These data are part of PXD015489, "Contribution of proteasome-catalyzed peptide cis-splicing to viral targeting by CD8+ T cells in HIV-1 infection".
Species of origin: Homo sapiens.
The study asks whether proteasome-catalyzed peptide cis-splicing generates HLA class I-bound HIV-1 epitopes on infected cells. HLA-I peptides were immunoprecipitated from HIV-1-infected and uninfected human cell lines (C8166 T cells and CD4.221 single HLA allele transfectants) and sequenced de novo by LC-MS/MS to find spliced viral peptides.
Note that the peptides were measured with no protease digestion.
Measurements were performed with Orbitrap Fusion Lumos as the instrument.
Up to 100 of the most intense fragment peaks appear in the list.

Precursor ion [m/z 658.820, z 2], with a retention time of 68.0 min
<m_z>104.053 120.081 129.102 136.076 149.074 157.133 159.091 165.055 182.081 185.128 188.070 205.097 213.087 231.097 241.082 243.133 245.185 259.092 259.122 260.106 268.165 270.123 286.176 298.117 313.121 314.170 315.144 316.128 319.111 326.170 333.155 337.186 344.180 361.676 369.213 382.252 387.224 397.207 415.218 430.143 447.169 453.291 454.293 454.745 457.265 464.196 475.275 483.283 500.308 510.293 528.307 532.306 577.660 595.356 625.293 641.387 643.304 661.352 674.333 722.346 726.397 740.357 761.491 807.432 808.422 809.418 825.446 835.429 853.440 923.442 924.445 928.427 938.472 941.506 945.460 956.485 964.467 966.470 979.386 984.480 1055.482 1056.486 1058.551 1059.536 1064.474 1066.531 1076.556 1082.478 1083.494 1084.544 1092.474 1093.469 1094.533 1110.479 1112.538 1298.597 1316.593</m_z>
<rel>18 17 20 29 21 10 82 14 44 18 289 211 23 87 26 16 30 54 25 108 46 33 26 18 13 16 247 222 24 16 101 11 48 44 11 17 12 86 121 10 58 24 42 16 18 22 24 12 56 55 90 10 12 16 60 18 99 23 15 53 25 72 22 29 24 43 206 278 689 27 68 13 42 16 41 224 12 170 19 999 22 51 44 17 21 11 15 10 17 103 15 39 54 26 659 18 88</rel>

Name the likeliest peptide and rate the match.
EEIRDPLMQW
Conf.: almost certain

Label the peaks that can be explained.
104.05  Imm-M
159.09  Imm-W
205.10  y1
213.09  int. DP
231.10  a2
241.08  b2-H2O
243.13  int. EI
259.09  b2
260.11  int. MQ
315.14  y2-H2O
316.13  y2-NH3
326.17  int. DPL
333.16  y2
344.18  a3
361.68  b6-H2O²⁺
447.17  y3-NH3
464.20  y3
625.29  b5-H2O
643.30  b5
674.33  y5
722.35  b6-H2O
740.36  b6
825.45  a7
835.43  b7-H2O
853.44  b7
928.43  y7-NH3
945.46  y7
956.49  a8
966.47  b8-H2O
984.48  b8
1058.55  y8
1084.54  a9
1094.53  b9-H2O
1112.54  b9

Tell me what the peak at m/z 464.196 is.
The peak at m/z 464.196 comes from y3, that is, the last 3 residues (MQW), charge 1+.

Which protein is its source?
Biotin--protein ligase (HLCS, P50747), residues 393 to 402.

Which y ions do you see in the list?
y1, y2, y3, y5, y7 and y8.

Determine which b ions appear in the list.
b2, b5, b6, b7, b8 and b9.